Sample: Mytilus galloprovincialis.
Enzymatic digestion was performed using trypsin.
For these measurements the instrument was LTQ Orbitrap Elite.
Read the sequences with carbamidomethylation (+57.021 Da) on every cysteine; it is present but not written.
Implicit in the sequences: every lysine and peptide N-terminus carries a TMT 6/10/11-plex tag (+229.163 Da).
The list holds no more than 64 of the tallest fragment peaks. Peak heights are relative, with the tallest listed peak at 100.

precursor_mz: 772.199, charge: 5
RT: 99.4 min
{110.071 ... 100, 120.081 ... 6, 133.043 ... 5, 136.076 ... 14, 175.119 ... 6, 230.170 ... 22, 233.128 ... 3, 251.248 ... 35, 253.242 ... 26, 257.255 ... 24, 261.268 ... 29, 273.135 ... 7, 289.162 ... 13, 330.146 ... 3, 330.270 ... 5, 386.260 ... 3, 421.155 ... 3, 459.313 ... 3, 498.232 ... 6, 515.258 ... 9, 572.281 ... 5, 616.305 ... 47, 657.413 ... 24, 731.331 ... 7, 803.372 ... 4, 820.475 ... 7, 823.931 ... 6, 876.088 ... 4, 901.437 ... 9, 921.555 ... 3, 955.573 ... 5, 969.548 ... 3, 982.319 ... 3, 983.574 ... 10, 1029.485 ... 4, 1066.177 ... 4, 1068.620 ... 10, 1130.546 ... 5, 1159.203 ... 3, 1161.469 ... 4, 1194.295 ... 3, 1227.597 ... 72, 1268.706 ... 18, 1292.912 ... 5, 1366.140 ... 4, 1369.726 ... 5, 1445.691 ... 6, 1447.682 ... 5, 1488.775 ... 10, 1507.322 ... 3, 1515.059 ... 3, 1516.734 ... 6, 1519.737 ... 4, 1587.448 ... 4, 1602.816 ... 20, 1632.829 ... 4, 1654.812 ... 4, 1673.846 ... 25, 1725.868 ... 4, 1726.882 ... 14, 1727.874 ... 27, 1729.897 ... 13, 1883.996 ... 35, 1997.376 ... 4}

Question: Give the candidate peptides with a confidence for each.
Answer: GYNKFPYCNAHYPTTKPTQVADTPENR (confidence 99%)

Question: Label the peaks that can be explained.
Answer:
175.119  y1
289.162  y2
515.258  y4
616.305  y5
731.331  y6
901.437  y8
1029.485  y9
1130.546  y10
1227.597  y11
1883.996  y15
921.555  b4
1068.620  b5
1488.775  b8
1602.816  b9
1673.846  b10
498.232  y4-NH3
421.155  PYC internal
459.313  TK internal
657.413  PTTK internal
110.071  Imm-H
120.081  Imm-F
133.043  Imm-C(cam)
136.076  Imm-Y
230.170  whole tag

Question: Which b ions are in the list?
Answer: b4, b5, b8, b9 and b10.

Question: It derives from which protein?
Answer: Nebulin (MGAL_10B004626, A0A8B6GWS1), residues 46 to 72.